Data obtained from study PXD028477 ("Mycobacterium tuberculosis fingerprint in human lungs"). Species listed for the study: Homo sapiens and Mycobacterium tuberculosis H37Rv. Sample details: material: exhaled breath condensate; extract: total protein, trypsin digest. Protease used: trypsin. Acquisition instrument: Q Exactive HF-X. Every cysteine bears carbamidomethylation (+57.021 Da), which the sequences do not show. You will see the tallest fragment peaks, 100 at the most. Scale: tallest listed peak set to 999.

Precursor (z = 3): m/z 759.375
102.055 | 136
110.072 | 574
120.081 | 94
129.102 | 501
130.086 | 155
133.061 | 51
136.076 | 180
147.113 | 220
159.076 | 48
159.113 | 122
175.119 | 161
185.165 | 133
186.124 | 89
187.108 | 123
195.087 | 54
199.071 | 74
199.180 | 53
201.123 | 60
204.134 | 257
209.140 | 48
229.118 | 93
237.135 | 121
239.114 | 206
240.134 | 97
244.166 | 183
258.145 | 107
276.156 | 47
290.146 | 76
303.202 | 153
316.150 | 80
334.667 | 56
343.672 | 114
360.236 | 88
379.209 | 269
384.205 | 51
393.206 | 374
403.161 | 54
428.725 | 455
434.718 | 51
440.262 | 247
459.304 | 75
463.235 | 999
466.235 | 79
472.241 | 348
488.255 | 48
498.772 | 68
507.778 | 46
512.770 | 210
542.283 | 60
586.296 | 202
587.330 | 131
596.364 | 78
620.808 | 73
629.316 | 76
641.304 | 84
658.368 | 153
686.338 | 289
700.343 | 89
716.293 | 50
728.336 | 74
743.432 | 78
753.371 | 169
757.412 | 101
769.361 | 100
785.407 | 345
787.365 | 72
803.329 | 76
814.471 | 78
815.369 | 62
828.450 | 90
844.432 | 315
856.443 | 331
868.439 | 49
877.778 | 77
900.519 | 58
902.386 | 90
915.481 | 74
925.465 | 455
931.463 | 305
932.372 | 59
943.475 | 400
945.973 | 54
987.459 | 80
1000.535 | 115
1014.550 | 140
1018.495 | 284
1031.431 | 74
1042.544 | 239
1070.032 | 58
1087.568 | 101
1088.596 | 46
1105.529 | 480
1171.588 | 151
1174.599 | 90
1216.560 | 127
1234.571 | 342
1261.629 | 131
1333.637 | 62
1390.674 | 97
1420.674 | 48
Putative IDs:
1) RHTFSGVASVESSSGEAFHVGK | high, 99%
Modified residues: none | Elemental formula: C98H150N30O33 | Calculated mass: 2275.0982 Da | Share of listed intensity explained: 76% | Source protein: Alpha-2-HS-glycoprotein (AHSG, P12763) | Species: Bos taurus | Neutral mass: 2275.103 Da | Order not shown by the fragments: R1-F4, G15-E16
Peak labels: imm(E) 102.06, imm(H) 110.07, imm(F) 120.08, y1-H2O 129.10, y1-NH3 130.09, y1 147.11, internal AS 159.08, y2-H2O 186.12, y2-NH3 187.11, internal VE-CO 201.12, y2 204.13, internal HV-CO 209.14, internal VE 229.12, internal HV 237.14, internal HT 239.11, internal VAS-H2O 240.13, internal VAS 258.15, b2-H2O 276.16, y3 303.20, internal SVE 316.15, b6-H2O²⁺ 334.67, b6²⁺ 343.67, b7-H2O²⁺ 384.21, b7²⁺ 393.21, b8²⁺ 428.73, y4 440.26, b9-H2O²⁺ 463.24, y9²⁺ 466.24, b9²⁺ 472.24, b10-H2O²⁺ 512.77, b4 542.28, b11²⁺ 586.30, y5 587.33, b12-H2O²⁺ 620.81, b5 629.32, y6 658.37, b6 686.34, precursor-H2O³⁺ 753.37, a7 757.41, b7 785.41, a8 828.45, y8 844.43, b8 856.44, a9 915.48, b9-H2O 925.47, y9 931.46, b9 943.48, b19²⁺ 987.46, a10 1014.55, y10 1018.50, b10 1042.54, y11 1105.53, b11 1171.59, y12-H2O 1216.56, y12 1234.57, y13 1333.64, y14 1420.67